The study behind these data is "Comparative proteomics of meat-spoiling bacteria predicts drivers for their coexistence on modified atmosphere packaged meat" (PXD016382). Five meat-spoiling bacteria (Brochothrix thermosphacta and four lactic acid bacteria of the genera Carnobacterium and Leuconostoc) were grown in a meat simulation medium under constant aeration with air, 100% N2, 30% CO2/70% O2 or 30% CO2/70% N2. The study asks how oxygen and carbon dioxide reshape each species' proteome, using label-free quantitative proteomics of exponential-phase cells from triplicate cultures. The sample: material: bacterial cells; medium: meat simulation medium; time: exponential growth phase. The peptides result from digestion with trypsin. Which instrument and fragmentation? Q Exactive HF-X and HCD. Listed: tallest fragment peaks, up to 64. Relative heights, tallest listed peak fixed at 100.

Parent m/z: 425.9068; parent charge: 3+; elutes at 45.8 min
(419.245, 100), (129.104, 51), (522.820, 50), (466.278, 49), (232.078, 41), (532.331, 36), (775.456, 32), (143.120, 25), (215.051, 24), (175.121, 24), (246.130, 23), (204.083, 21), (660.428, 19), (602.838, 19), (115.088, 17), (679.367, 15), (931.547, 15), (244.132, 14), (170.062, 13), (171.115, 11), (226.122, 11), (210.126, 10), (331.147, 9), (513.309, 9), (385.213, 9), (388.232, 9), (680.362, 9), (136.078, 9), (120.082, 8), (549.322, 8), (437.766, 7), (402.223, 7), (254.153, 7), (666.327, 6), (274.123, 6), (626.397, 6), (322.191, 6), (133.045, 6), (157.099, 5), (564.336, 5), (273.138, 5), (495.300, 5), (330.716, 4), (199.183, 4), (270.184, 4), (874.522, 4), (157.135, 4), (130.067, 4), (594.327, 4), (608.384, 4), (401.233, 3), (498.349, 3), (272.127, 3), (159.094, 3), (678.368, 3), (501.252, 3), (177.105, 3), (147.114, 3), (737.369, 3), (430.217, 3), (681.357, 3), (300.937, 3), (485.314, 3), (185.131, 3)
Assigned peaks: 120.082 imm. F, 129.104 int GV-CO, 133.045 imm. C(cam), 143.120 int LG-CO, 157.099 int GV, 171.115 int LG, 175.121 y1+, 204.083 a2+, 210.126 y3++, 232.078 b2+, 244.132 int DK, 246.130 int C[Carbamidomethyl]L-CO, 270.184 int LGV, 272.127 int GVD, 274.123 int C[Carbamidomethyl]L, 322.191 y2+, 330.716 y5++, 331.147 int C[Carbamidomethyl]LG, 385.213 int LGVD, 388.232 y6++, 401.233 y3-H2O+, 402.223 y3-NH3+, 419.245 y3+, 430.217 int C[Carbamidomethyl]LGV, 437.766 y7++, 466.278 y8++, 501.252 b5+, 522.820 y9++, 532.331 y4+, 594.327 y10-NH3++, 602.838 y10++, 660.428 y5+, 775.456 y6+, 874.522 y7+, 931.547 y8+
Call: AC[Carbamidomethyl]LGVDKLPFR
Confidence in the match: 0.99
Modified residues: carbamidomethylation on C2 | Elemental formula: C57H94N16O15S | Monoisotopic mass: 1274.6805 Da | Precursor mass error: +14.1 ppm | Cleavages seen: 10 of 10 | Protein: Amidohydrolase (RAK27_16275, A0AAW9K6H0) | Organism: Carnobacterium maltaromaticum | Measured neutral mass: 1274.699 Da